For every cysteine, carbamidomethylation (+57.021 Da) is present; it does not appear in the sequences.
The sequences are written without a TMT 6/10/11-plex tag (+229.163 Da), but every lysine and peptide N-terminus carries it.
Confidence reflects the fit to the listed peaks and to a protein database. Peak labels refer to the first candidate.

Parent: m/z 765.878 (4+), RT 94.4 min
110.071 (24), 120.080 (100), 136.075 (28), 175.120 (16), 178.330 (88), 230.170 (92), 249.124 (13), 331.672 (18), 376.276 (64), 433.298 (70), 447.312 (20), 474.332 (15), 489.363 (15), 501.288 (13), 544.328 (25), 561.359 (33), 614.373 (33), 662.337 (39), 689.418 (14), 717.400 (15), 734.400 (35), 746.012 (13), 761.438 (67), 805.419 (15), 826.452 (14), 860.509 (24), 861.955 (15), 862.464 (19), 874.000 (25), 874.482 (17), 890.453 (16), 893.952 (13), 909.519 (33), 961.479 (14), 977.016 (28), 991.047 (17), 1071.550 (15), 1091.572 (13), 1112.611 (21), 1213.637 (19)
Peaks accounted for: y1 +R at 175.120; y5 at 734.400; y6 +Q at 862.464; y8 +HI at 1112.611; y9 +T at 1213.637; y12^2 +MQH at 805.419; y13^2 +L at 861.955; b4 at 662.337; b6 +LD at 890.453; b7 +A at 961.479; b6-CH4SO at 826.452; imm(H) at 110.071; imm(F) at 120.080; imm(Y) at 136.075; tag ion at 230.170
Proposed peptide: VM[Oxidation]EGLDAFDDLMQHTHIQPWYLR
Est. probability: 90%
Bond coverage: 10 of 22; Protein's organism: Homo sapiens; Measured neutral mass: 3059.483 Da

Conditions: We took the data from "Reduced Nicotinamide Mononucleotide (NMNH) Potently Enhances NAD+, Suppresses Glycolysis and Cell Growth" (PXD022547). Sampled organism(s): Homo sapiens. Sample conditions: material: cultured cells. Protein cleavage by trypsin. Fragmentation: HCD; instrument: Orbitrap Fusion Lumos.